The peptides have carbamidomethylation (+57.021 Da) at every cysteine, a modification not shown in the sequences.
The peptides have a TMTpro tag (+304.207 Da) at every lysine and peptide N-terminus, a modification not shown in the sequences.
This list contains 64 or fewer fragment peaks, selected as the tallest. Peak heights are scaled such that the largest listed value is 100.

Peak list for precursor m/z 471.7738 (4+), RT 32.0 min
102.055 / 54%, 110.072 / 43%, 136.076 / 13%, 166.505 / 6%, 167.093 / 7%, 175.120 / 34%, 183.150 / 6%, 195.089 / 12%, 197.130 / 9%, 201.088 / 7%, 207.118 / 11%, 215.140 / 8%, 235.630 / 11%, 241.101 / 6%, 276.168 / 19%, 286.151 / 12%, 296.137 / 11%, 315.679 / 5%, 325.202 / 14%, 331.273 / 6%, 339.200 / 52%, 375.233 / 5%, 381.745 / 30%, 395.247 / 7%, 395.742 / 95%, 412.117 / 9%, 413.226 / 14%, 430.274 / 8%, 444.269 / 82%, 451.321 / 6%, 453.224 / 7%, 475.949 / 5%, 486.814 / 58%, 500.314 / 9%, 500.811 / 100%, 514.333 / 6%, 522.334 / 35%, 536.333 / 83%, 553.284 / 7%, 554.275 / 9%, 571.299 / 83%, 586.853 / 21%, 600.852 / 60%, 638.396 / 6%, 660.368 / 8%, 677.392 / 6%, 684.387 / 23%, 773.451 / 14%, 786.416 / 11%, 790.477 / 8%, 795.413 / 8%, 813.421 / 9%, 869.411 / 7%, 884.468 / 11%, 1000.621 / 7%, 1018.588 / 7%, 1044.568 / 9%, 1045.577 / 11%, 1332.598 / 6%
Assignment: RSELPIAELTGHTR
P(correct): 0.99
Formula: C75[13C]7H139N23[15N]2O25 | Calculated mass: 1883.0549 Da | Share of listed intensity explained: 75% | Cleavages seen: 11 of 13 | Protein's organism: Mus musculus | Measured neutral mass: 1883.066 Da
Identified fragments: 102.055 [imm E]; 110.072 [imm H]; 167.093 [int. GH-CO]; 175.120 [y(1)]; 195.089 [int. GH]; 197.130 [int. LT-H2O]; 201.088 [int. AE]; 207.118 [y(3)^2+]; 215.140 [int. LT]; 235.630 [y(4)^2+]; 276.168 [y(2)]; 286.151 [y(5)^2+]; 296.137 [int. TGH]; 339.200 [b(3)^2+]; 395.742 [b(4)^2+]; 413.226 [y(3)]; 444.269 [b(5)^2+]; 453.224 [y(4)-NH3]; 500.811 [b(6)^2+]; 536.333 [b(7)^2+]; 553.284 [y(5)-H2O]; 554.275 [y(5)-NH3]; 571.299 [y(5)]; 600.852 [b(8)^2+]; 660.368 [b(3)-NH3]; 677.392 [b(3)]; 684.387 [y(6)]; 773.451 [b(4)-NH3]; 790.477 [b(4)]; 795.413 [y(7)-H2O]; 813.421 [y(7)]; 884.468 [y(8)]; 1000.621 [b(6)]

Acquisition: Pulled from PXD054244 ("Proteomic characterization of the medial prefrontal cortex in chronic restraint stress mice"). Organism: Mus musculus. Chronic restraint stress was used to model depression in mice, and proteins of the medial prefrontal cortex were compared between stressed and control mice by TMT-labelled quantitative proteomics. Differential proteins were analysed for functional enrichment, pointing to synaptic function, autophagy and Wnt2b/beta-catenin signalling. Conditions of this sample: material: medial prefrontal cortex. The peptides result from digestion with trypsin. Acquisition was done on Orbitrap Fusion Lumos.